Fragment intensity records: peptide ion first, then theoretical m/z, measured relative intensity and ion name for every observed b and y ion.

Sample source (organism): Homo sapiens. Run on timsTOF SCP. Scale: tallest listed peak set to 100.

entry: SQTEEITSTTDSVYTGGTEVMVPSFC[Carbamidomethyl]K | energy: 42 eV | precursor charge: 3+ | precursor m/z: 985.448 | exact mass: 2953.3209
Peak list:
(638.30, 60) [y5]
(737.37, 100) [y6]
(789.36, 87) [b7]
(868.41, 73) [y7]
(967.47, 89) [y8]
(1078.49, 33) [b10]

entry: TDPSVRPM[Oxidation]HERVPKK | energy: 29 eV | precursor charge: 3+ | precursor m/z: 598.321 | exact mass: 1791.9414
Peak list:
(217.08, 8) [b2]
(314.13, 53) [b3]
(471.33, 39) [y4]
(627.43, 30) [y5]
(647.36, 4) [y10++]
(656.34, 26) [b6]
(696.90, 34) [y11++]
(740.41, 28) [y12++]
(788.94, 100) [y13++]
(823.93, 37) [b14++]
(846.45, 92) [y14++]
(893.53, 16) [y7]

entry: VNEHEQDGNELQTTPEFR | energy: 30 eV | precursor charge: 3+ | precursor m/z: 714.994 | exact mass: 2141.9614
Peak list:
(274.64, 57) [y4++]
(322.19, 39) [y2]
(343.16, 47) [b3]
(439.72, 53) [y7++]
(451.23, 19) [y3]
(480.22, 19) [b4]
(496.26, 66) [y8++]
(512.21, 36) [b9++]
(548.28, 76) [y4]
(560.79, 24) [y9++]
(576.73, 100) [b10++]
(609.26, 24) [b5]
(633.27, 75) [b11++]
(646.32, 36) [y11++]
(649.33, 32) [y5]
(697.30, 50) [b12++]
(737.32, 15) [b6]
(747.83, 54) [b13++]
(750.38, 60) [y6]
(798.35, 9) [b14++]
(852.35, 21) [b7]
(878.44, 41) [y7]
(909.37, 24) [b8]
(991.52, 16) [y8]
(1023.41, 19) [b9]
(1152.46, 36) [b10]
(1265.54, 35) [b11]
(1393.60, 17) [b12]

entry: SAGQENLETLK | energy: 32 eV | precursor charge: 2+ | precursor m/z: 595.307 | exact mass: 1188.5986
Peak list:
(260.20, 100) [y2]
(344.16, 89) [b4]
(361.24, 80) [y3]
(473.20, 84) [b5]
(490.29, 62) [y4]
(603.37, 57) [y5]
(700.33, 62) [b7]
(717.41, 65) [y6]
(846.46, 9) [y7]
(974.52, 82) [y8]
(1031.54, 50) [y9]

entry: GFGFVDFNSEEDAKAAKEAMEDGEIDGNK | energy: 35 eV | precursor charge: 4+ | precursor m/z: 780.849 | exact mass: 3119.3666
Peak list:
(262.12, 46) [b3]
(318.18, 44) [y3]
(409.19, 74) [b4]
(508.26, 99) [b5]
(546.29, 53) [y5]
(554.23, 100) [y10++]
(623.28, 63) [b6]
(654.27, 54) [y12++]
(718.32, 78) [y13++]
(732.35, 64) [y7]
(753.84, 92) [y14++]
(770.35, 47) [b7]
(772.34, 81) [b14++]
(847.38, 32) [y8]
(976.42, 82) [y9]
(1010.96, 41) [y19++]
(1107.46, 48) [y10]
(1176.02, 32) [y22++]
(1307.07, 39) [y24++]

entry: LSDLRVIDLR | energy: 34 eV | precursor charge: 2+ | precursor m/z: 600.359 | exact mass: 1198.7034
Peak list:
(288.20, 100) [y2]
(516.31, 47) [y4]
(585.34, 40) [b5]
(615.38, 49) [y5]
(797.49, 55) [b7]
(912.51, 65) [b8]

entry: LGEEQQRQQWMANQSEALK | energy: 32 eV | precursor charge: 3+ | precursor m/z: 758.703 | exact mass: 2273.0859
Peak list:
(260.20, 23) [y2]
(300.16, 77) [b3]
(331.23, 89) [y3]
(395.21, 80) [y7++]
(429.20, 68) [b4]
(430.73, 17) [y8++]
(485.24, 80) [b8++]
(547.31, 100) [y5]
(549.27, 69) [b9++]
(557.26, 48) [b5]
(642.31, 61) [b10++]
(685.32, 76) [b6]
(717.35, 70) [y12++]
(789.41, 7) [y7]
(795.40, 86) [y13++]
(841.42, 52) [b7]
(860.45, 35) [y8]
(923.45, 80) [y15++]
(969.47, 9) [b8]
(987.98, 49) [y16++]
(991.49, 51) [y9]
(1007.96, 65) [b17++]
(1052.50, 55) [y17++]
(1064.50, 62) [b18++]
(1081.01, 37) [y18++]

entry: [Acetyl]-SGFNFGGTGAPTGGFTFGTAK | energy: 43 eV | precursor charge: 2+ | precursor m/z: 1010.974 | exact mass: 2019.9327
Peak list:
(319.20, 50) [y3]
(334.14, 93) [b3]
(376.22, 100) [y4]
(448.18, 64) [b4]
(523.29, 79) [y5]
(595.25, 37) [b5]
(624.34, 44) [y6]
(652.27, 53) [b6]
(709.29, 98) [b7]
(828.43, 56) [y8]
(867.36, 39) [b9]
(885.45, 53) [y9]
(938.40, 28) [b10]
(986.49, 48) [y10]
(1083.55, 51) [y11]
(1312.65, 14) [y14]
(1369.67, 43) [y15]
(1426.70, 56) [y16]
(1573.76, 39) [y17]